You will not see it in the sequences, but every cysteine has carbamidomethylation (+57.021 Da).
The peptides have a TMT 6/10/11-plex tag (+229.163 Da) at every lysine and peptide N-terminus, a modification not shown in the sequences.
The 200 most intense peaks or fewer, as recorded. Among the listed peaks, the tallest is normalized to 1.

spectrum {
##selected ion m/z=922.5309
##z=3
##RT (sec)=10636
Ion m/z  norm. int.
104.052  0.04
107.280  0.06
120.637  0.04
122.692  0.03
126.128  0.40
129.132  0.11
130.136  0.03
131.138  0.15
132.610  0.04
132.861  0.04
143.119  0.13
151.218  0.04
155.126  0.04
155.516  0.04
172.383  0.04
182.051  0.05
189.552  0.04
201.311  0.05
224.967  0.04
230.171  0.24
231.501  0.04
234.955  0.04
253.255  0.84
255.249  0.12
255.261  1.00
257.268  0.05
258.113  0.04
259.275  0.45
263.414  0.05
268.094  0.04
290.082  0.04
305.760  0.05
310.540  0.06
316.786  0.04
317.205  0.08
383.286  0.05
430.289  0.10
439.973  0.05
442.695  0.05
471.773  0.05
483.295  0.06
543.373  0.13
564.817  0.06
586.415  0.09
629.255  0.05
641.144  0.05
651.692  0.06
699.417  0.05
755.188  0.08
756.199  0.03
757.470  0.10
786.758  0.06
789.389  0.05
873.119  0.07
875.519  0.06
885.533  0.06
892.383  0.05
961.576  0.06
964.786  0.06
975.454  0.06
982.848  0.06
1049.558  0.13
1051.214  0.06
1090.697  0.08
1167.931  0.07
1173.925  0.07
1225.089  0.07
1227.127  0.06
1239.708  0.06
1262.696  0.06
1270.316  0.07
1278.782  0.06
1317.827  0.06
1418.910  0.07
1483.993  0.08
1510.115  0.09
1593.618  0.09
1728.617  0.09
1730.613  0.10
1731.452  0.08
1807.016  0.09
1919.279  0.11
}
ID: SLIVDKFDNLISSECPLK, probability 90%
Modified residues: only the fixed ones | Formula: C116[13C]12H212N25[15N]3O36S | Monoisotopic mass: 2764.5653 Da | Explained intensity: 20% | Backbone bonds with an ion: 6 of 17 | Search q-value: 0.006 | Source protein: Uncharacterized protein (MGAL_10B015146, A0A8B6CXK0) | Position in protein: 372-389 | Observed mass: 2764.571 Da | Order taken from the database: V4-D5, K6-I11, S12-C15, P16-K18
Peak identities: 586.42 is y3 | 1049.56 is y7 | 317.21 is b1 | 430.29 is b2 | 543.37 is b3 | 757.47 is b5 | 230.17 is cleaved tag | 126.13 is tag reporter | 129.13 is tag reporter | 130.14 is tag reporter | 131.14 is tag reporter

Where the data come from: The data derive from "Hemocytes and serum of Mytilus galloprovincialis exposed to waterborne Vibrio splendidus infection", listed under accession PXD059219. Sample from Mytilus galloprovincialis. Recorded for this sample: run type: fraction series; material: hemocytes; tmt mix: 5 control and 5 Vibrio splendidus infected pools; fraction: high pH fraction 7. Digested with trypsin. Which instrument? LTQ Orbitrap Elite.